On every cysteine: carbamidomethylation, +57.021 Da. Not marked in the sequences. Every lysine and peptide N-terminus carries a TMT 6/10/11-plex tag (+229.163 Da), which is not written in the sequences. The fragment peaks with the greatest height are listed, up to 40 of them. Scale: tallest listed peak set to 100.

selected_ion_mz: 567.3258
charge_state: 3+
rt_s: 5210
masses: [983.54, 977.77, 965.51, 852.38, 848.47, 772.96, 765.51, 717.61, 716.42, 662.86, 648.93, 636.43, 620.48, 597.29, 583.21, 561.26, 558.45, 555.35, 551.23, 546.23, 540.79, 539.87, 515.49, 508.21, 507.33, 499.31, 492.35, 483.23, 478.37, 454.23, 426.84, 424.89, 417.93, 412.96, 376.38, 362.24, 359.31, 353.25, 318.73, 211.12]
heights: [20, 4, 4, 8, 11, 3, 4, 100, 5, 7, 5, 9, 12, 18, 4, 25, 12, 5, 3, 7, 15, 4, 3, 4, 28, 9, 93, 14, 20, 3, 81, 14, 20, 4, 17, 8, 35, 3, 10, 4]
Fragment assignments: 318.73 b4^2 | 353.25 b5-H2O^2 | 359.31 y4^2 or y1-NH3 | 362.24 b5^2 | 376.38 y1 | 417.93 b6-H2O^2 | 424.89 y5^2 | 426.84 b6^2 | 483.23 b7-H2O^2 | 492.35 b7^2 | 499.31 b3 | 507.33 y2 | 508.21 y2 M+1 | 540.79 b8^2 | 597.29 b9^2 | 620.48 y3 | 636.43 b4 | 648.93 y9-H2O^2 | 662.86 b10^2 | 717.61 y4 | 848.47 y5 | 852.38 b6 | 965.51 b7-H2O | 983.54 b7
Best candidate: GVIHSEMPLMK (prob. 99%)
Precursor error: -0.6 ppm; Share of listed intensity explained: 83%; Backbone bonds with an ion: 8 of 10; Observed mass: 1698.956 Da; Residues whose order the peaks leave open: G1-I3

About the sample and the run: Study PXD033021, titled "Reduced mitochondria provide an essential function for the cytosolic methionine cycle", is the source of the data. The sample is from Paratrimastix pyriformis. Experimental condition: material: cells; tmt channels: differential centrifugation subcellular fractions (LOPIT). The peptides come from proteins digested with trypsin. Spectra from Orbitrap Fusion, fragmentation method CID. Fragment m/z values are accurate only to about 0.5.